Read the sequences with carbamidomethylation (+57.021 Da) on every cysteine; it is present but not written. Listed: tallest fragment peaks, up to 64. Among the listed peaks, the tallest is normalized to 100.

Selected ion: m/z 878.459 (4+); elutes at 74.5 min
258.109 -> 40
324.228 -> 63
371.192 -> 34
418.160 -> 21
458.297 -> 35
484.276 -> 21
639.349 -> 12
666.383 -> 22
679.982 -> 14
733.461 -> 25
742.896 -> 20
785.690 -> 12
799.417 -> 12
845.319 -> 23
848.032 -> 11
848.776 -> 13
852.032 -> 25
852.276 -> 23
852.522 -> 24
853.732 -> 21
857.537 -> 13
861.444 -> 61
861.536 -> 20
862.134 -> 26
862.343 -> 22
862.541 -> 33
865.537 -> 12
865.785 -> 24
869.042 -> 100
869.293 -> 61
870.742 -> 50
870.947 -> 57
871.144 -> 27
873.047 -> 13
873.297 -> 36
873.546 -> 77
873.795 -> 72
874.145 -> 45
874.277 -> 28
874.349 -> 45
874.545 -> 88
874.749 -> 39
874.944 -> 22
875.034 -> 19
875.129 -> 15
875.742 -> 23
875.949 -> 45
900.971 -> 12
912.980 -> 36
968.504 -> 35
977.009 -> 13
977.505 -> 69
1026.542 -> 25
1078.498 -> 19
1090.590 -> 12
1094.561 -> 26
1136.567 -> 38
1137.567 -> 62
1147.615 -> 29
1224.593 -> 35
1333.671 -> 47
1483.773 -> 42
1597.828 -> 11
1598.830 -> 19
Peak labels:
458.297 → y4
733.461 → y6 +FK
1483.773 → y12
1597.828 → y13 +N
799.417 → y13^2
912.980 → y16^2 +GAV
977.009 → y17^2 +Q
1026.542 → y18^2 +V
258.109 → b3 +N[Deamidated]AA
371.192 → b4 +L
484.276 → b5 +I
875.949 → y15-NH3^2
968.504 → y17-NH3^2
1598.830 → y13 13C
Rank 1: N[Deamidated]AALITAAYGLGENVVQGAVNPDEYFVFKPTLK
Chance of being right: 0.85
Next best: something else [0.15]
Modified residues: deamidation on N1
Elemental formula: C162H248N38O49
Calculated mass: 3509.8082 Da
Share of listed intensity explained: 19%
From protein: Phosphoenolpyruvate synthase (ppsA, Q55905)
Measured neutral mass: 3509.807 Da

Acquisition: Species: Synechocystis sp. PCC 6803 substr. GT-I. The peptides come from proteins digested with trypsin. Mass spectrometer: Q Exactive HF. Fragmentation method: HCD.